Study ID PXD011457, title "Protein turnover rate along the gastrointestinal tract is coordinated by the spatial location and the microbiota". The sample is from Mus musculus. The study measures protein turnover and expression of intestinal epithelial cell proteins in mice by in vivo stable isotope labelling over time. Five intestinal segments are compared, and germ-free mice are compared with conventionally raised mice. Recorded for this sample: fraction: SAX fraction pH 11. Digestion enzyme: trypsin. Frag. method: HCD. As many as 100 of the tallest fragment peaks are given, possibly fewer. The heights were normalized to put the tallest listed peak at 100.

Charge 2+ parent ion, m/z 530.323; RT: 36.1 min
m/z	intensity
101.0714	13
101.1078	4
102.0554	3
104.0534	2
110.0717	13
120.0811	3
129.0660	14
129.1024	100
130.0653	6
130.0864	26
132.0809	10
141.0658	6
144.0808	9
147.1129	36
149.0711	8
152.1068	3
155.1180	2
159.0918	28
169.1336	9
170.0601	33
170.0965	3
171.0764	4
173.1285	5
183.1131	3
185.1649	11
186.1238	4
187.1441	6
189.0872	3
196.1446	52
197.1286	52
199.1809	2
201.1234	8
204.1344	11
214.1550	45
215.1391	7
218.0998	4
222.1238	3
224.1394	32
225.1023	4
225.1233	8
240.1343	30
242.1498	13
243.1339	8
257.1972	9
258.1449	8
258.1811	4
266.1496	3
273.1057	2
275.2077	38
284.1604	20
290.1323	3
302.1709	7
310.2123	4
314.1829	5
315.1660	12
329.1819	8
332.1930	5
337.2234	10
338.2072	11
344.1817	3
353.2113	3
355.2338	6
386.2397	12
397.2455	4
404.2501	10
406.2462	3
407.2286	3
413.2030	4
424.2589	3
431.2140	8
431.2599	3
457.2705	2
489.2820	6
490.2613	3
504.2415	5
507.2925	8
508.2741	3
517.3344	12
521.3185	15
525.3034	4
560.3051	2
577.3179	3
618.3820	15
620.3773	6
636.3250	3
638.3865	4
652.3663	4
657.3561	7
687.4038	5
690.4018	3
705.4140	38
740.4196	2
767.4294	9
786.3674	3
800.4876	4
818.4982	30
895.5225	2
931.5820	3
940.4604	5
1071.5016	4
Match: QLLSTLEKK (confidence 0.99)
Modified residues: none
Formula: C47H86N12O15
Monoisotopic mass: 1058.6336 Da
Share of listed intensity explained: 53%
Backbone bonds with an ion: 8 of 8
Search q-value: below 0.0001
Order not shown by the fragments: none
Fragment annotation: 101.07 -> a(1) | 101.11 -> Imm-K | 102.06 -> Imm-E | 129.10 -> y(1)-18 | 130.09 -> y(1)-17 | 147.11 -> y(1) | 214.16 -> a(2) | 224.14 -> b(2)-18 | 225.12 -> b(2)-17 | 242.15 -> b(2) | 257.20 -> y(2)-18 | 258.18 -> y(2)-17 | 275.21 -> y(2) | 284.16 -> internal-LST-18 | 302.17 -> internal-LST | 337.22 -> b(3)-18 | 338.21 -> b(3)-17 | 344.18 -> internal-TLE | 353.21 -> y(6)^2 | 355.23 -> b(3) | 386.24 -> y(3)-18 | 404.25 -> y(3) | 424.26 -> b(4)-18 | 431.21 -> internal-STLE | 457.27 -> b(8)^2 | 517.33 -> y(4) | 521.32 -> parent-18^2 | 525.30 -> b(5)-18 | 618.38 -> y(5) | 638.39 -> b(6)-18 | 687.40 -> y(6)-18 | 705.41 -> y(6) | 767.43 -> b(7)-18 | 800.49 -> y(7)-18 | 818.50 -> y(7) | 895.52 -> b(8)-18 | 931.58 -> y(8)